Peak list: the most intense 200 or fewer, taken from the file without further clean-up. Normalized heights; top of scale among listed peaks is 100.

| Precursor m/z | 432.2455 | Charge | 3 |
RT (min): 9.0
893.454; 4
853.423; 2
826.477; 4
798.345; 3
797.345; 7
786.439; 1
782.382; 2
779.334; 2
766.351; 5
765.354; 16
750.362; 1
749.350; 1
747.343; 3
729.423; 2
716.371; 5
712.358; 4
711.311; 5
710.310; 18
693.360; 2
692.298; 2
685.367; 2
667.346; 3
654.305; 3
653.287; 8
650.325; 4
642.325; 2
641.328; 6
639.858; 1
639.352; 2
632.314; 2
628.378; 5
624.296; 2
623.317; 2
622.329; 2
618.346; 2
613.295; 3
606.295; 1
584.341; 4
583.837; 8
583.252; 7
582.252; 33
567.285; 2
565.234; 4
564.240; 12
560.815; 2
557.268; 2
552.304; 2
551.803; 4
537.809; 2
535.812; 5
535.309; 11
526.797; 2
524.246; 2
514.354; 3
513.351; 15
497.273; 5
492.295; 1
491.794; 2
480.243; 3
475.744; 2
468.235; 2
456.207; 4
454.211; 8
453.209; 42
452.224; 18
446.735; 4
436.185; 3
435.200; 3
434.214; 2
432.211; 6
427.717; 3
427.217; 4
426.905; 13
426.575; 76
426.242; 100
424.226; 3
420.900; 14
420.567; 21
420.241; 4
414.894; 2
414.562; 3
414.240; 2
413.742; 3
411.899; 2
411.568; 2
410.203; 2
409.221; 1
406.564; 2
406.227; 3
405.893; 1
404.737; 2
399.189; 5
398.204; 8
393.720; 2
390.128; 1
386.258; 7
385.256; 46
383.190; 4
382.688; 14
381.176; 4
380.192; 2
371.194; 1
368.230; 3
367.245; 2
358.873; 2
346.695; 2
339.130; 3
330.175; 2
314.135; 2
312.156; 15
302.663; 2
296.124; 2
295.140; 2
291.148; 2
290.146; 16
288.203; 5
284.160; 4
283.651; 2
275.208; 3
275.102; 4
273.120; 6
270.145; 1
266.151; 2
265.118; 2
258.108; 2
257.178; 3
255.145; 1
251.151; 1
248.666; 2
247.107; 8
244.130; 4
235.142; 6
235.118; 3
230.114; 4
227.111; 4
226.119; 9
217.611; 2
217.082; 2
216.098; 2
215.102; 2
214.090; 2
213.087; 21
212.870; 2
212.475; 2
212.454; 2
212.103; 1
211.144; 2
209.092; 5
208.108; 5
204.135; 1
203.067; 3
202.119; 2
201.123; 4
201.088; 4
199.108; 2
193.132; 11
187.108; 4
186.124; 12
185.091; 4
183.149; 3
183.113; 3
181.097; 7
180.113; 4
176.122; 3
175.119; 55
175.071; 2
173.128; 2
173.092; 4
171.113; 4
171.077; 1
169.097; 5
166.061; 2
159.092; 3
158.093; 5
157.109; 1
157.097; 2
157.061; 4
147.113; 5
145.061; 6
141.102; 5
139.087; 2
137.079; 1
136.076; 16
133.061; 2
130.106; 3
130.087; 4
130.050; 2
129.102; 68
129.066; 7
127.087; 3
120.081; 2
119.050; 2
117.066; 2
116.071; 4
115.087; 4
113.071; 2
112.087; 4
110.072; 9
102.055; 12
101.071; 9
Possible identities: {"QPSRPTDKPLR": "99%"}
Modified residues: none
Calculated monoisotopic mass: 1293.7153 Da
Precursor mass error: -0.5 ppm
Explained intensity: 43%
Bonds covered: 10 of 10
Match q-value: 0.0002
Source protein: Elongation factor 1-alpha (TEF1, P02994)
Protein positions: 235-245
Measured neutral mass: 1293.715 Da
Order not fixed by the main ion series: none
Marked peaks: 101.071 -> a1; 112.087 -> imm. R-NH3; 157.097 -> int PS-CO; 157.109 -> y1-H2O; 158.093 -> y1-NH3; 171.113 -> int PT-CO; 175.119 -> y1; 176.122 -> y1 isotope; 181.097 -> int PT-H2O; 183.149 -> int PL-CO; 185.091 -> int PS; 193.132 -> y3++; 199.108 -> int PT; 208.108 -> b2-H2O; 209.092 -> b2-NH3; 211.144 -> int PL; 217.082 -> int TD; 226.119 -> b2; 244.130 -> int DK; 248.666 -> y4-NH3++; 257.178 -> y4++; 288.203 -> y2; 295.140 -> b3-H2O; 296.124 -> b3-NH3; 314.135 -> int PTD; 367.245 -> y3-H2O; 368.230 -> y3-NH3; 382.688 -> b7-H2O++; 383.190 -> b7-H2O++ isotope; 385.256 -> y3; 386.258 -> y3 isotope; 404.737 -> y7-H2O++; 413.742 -> y7++; 414.240 -> y7++ isotope; 426.242 -> p-H2O+++; 426.575 -> p-H2O+++ isotope; 446.735 -> b8-H2O++; 452.224 -> b4-NH3; 491.794 -> y8++; 492.295 -> y8++ isotope; 513.351 -> y4; 514.354 -> y4 isotope; 526.797 -> y9-NH3++; 535.309 -> y9++; 535.812 -> y9++ isotope; 551.803 -> b10-H2O++; 552.304 -> b10-H2O++ isotope; 560.815 -> b10++; 583.837 -> y10++; 584.341 -> y10++ isotope; 628.378 -> y5; 650.325 -> b6-NH3; 667.346 -> b6; 729.423 -> y6; 765.354 -> b7-NH3; 766.351 -> b7-NH3 isotope; 782.382 -> b7; 826.477 -> y7; 893.454 -> b8-NH3

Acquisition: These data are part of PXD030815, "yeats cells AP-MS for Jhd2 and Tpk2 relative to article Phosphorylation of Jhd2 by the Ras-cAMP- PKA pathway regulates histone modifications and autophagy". In terms of species, the sample is from Saccharomyces cerevisiae. Sample conditions: material: affinity-purified protein complexes from cell lysate; medium: YPD rich medium; time: grown to OD600 1.0; extract: anti-FLAG or IgG bead affinity purification, on-bead trypsin digest. Digestion: trypsin. The spectra come from Q Exactive HF, and fragmentation was by HCD.